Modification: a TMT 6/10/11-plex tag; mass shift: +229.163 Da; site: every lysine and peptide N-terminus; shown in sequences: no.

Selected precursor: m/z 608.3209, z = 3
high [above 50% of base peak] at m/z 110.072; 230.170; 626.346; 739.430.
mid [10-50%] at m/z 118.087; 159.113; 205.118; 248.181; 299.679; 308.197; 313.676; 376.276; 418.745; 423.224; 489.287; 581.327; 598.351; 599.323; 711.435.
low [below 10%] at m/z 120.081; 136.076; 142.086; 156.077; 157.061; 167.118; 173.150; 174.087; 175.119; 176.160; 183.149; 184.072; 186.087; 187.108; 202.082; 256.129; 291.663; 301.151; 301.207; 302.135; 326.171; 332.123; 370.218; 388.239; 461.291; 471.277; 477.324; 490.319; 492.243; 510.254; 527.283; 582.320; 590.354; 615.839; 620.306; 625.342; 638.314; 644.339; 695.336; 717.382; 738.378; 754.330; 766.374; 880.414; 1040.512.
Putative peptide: ASTHIPPLDSQGANSV (0.99)
Share of listed intensity explained: 67%; Backbone bonds with an ion: 10 of 15; Taxon: Equus caballus; Precursor neutral mass: 1821.941 Da; Residues the ladder does not order: P7-D9, S10-G12, A13-N14
Ions assigned:
118.087,y1
205.118,y2
301.207,b1
388.239,b2
489.287,b3
626.346,b4
313.676,b4 2+
739.430,b5
370.218,b5 2+
418.745,b6 2+
581.327,b9 2+
717.382,b12 2+
187.108,y2-H2O
301.151,y3-H2O
302.135,y3-NH3
471.277,b3-H2O
615.839,b10-H2O 2+
461.291,a3
598.351,a4
711.435,a5
174.087,int NS-CO
184.072,int NS-H2O
186.087,int QG
202.082,int NS
308.197,int IPP
326.171,int PLD
423.224,int PPLD
510.254,int PPLDS
638.314,int PPLDSQ
110.072,immonium H
230.170,intact tag

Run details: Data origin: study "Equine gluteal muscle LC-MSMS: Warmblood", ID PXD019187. Species of origin: Equus caballus. Snap-frozen gluteal muscle in RIPA buffer; FASP trypsin digest; C18 desalting; TMT10 labelling, pooled; OFFGEL fractionation into 12 fractions; EASY-nLC 1200 C18 nano-LC; Q Exactive HF-X, top 20 HCD. Conditions of this sample: strain: Warmblood; material: gluteus medius muscle; mixed groups: myofibrillar myopathy and control horses in one TMT10 set; extract: RIPA buffer protein extract, tryptic peptides. Digested with trypsin.